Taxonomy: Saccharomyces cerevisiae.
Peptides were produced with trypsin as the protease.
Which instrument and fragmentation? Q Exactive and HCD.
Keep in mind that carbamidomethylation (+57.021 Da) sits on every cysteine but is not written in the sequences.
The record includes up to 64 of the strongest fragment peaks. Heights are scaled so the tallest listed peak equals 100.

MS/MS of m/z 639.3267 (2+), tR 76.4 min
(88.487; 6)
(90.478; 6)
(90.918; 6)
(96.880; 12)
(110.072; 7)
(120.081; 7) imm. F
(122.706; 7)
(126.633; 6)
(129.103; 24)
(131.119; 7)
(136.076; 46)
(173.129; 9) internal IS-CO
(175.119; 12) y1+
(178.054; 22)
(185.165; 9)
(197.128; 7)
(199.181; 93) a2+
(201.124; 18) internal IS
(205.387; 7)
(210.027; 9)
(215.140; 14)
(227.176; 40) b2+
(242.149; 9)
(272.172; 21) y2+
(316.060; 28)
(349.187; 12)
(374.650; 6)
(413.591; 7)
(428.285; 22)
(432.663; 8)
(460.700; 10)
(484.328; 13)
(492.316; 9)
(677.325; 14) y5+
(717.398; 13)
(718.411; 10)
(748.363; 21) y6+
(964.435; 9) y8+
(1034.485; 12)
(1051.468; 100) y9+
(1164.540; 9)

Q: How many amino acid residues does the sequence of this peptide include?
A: 11 residues.

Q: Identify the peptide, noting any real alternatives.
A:
1. IISSEAFEEPR	confident, 99%

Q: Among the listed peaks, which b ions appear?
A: b2.

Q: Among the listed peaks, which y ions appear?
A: y1, y2, y5, y6, y8 and y9.

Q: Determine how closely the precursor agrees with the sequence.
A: Using the theoretical m/z of 639.3222, one obtains an error of +7.0 ppm.

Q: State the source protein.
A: Vacuolar import and degradation protein 27 (VID27, P40157), residues 403 to 413.